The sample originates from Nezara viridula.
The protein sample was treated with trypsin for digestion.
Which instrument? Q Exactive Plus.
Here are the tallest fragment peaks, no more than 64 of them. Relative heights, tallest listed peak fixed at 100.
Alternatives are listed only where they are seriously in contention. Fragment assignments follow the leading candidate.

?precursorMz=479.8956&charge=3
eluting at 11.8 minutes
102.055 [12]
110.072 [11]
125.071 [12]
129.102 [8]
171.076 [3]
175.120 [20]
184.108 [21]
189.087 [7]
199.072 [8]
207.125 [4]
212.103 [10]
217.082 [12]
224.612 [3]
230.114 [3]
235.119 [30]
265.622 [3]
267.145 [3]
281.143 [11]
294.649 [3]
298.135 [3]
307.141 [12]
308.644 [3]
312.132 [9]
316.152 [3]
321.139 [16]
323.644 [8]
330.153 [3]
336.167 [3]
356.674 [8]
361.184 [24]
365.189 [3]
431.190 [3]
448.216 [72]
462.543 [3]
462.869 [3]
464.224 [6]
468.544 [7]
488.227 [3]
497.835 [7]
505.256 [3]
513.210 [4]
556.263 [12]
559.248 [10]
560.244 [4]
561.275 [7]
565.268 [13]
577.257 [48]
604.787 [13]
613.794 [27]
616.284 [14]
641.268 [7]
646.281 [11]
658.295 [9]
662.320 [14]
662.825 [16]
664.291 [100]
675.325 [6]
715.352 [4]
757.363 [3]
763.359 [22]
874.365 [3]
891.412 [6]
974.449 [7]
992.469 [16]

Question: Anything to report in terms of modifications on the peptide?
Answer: No, none to report.

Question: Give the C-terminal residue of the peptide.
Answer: The residue is arginine (R).

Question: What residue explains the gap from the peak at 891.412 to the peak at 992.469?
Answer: The difference is 101.057, which corresponds to threonine (T), residue mass 101.048.

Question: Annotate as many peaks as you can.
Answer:
E immonium 102.055
H immonium 110.072
y1 175.120
a2 184.108
int SE-CO 189.087
int SE-H2O 199.072
int PH-CO 207.125
b2 212.103
int SE 217.082
y4 2+ 224.612
int TQ 230.114
int PH 235.119
b5-NH3 2+ 265.622
int VSE 316.152
y6-H2O 2+ 323.644
int PHT 336.167
y3 361.184
y4-NH3 431.190
y4 448.216
int PHTQ 464.224
y9-NH3 2+ 488.227
y10-H2O 2+ 556.263
y5-H2O 559.248
y10 2+ 565.268
y5 577.257
y11-H2O 2+ 604.787
y11 2+ 613.794
y6-H2O 646.281
b6-NH3 658.295
y12 2+ 662.320
y12 2+ M+1 662.825
y6 664.291
b6 675.325
b7-NH3 757.363
y7 763.359
y8 891.412
y9-H2O 974.449
y9 992.469

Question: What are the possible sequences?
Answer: NPPHTQVSESGER
Certainty: 0.99

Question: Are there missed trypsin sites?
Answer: No missed cleavages.

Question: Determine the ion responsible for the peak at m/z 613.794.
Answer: m/z 613.794 is y11 2+: the last 11 residues (PHTQVSESGER), charge 2+.